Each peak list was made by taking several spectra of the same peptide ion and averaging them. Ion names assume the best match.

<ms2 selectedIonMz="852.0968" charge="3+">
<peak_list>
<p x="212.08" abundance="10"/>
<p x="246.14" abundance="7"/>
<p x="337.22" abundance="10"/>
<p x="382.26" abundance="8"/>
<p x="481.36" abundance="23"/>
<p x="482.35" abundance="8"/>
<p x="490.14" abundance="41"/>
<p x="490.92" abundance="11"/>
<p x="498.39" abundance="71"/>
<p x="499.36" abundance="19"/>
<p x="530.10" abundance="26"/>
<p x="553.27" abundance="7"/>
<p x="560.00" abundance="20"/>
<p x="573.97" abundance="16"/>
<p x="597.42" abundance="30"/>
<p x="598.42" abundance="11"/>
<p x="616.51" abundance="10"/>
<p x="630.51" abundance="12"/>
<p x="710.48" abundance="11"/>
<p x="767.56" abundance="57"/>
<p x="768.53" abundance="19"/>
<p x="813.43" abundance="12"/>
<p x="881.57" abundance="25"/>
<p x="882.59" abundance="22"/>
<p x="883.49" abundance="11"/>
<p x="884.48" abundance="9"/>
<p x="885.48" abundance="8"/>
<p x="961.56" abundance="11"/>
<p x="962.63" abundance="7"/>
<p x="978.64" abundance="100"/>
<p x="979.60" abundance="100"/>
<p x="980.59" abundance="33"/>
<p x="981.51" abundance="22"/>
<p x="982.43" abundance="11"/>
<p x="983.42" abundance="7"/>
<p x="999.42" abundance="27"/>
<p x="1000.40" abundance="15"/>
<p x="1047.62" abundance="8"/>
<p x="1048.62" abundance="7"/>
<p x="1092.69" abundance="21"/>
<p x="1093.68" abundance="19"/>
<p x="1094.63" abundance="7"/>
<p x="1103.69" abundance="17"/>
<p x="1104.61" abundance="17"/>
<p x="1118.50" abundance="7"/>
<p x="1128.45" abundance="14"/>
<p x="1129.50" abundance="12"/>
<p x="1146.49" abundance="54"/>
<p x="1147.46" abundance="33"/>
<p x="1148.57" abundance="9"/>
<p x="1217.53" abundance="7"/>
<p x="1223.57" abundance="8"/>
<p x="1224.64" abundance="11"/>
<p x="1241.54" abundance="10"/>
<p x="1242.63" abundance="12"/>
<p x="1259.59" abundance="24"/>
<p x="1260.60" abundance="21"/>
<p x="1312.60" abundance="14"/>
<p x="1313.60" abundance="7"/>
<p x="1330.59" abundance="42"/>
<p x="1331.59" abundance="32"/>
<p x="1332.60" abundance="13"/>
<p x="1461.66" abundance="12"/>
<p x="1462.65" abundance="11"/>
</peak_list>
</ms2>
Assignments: y4 (498.39) | y5 (597.42) | y6 (710.48) | y7 (767.56) | y8 (882.59) | y9 (979.60) | y10 (1093.68) | y11 (1224.64) | b7 (813.43) | b9 (999.42) | b10 (1146.49) | b10(2+) (573.97) | b11 (1259.59) | b11(2+) (630.51) | b12 (1330.59) | b13 (1461.66) | y4-NH3 (481.36) | y9-H2O (961.56) | b10-H2O (1128.45) | b11-H2O (1241.54) | b12-H2O (1312.60) | a10 (1118.50) | y4-NH3 isotope (482.35) | y4 isotope (499.36) | y5 isotope (598.42) | y7 isotope (768.53) | y8 isotope (883.49) | y9 isotope (980.59) | b9 isotope (1000.40) | y10 isotope (1094.63) | b10 isotope (1147.46) | b11 isotope (1260.60) | b12 isotope (1331.59) | b13 isotope (1462.65)
Hits: {"EFGINHDADFLAMNPN[Deamidated]GLVPLLR": 0.95, "EFGINHDADFLAMN[Deamidated]PNGLVPLLR": 0.05}
Elemental formula: C115H176N30O34S | Calculated monoisotopic mass: 2553.2686 Da

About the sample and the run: Species: Escherichia coli. Precursors were fragmented using HCD. Low-resolution MS/MS; allow 0.5 m/z on fragment masses.